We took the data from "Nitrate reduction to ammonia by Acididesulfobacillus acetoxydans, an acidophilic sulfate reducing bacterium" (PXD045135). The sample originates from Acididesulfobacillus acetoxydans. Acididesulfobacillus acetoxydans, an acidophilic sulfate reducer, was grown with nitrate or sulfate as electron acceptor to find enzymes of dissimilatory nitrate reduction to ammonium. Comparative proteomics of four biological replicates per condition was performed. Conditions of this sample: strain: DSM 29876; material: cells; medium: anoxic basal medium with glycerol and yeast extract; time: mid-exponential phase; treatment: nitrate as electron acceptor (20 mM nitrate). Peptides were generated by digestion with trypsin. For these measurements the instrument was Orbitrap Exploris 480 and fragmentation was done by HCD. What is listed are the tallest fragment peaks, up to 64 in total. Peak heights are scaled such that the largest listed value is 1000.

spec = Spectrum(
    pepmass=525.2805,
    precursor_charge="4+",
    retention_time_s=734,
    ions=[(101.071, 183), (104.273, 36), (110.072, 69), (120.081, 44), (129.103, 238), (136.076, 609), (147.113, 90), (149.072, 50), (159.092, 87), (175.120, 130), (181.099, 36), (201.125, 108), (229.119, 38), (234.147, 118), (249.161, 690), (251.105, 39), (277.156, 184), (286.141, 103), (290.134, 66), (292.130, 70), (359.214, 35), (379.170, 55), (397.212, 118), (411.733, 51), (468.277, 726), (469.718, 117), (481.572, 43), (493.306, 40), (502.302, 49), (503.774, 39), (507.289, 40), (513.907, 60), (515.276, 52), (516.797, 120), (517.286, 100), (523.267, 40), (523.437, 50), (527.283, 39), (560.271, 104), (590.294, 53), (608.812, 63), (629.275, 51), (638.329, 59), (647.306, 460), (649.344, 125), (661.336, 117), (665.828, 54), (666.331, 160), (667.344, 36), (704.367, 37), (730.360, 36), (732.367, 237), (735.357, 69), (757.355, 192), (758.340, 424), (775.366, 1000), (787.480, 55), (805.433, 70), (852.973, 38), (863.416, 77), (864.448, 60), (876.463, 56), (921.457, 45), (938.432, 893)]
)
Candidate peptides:
1) GAEHPHLAQKPEVW[+15.9949]AVQGK, probability 25%
2) anything else, probability 75%
Observed mass: 2097.093 Da
Peak identities: 147.113 is y1; 502.302 is y5; 704.367 is y6; 515.276 is y9++; 629.275 is b6; 129.103 is y1-H2O; 101.071 is a2; 110.072 is H immonium; 159.092 is W immonium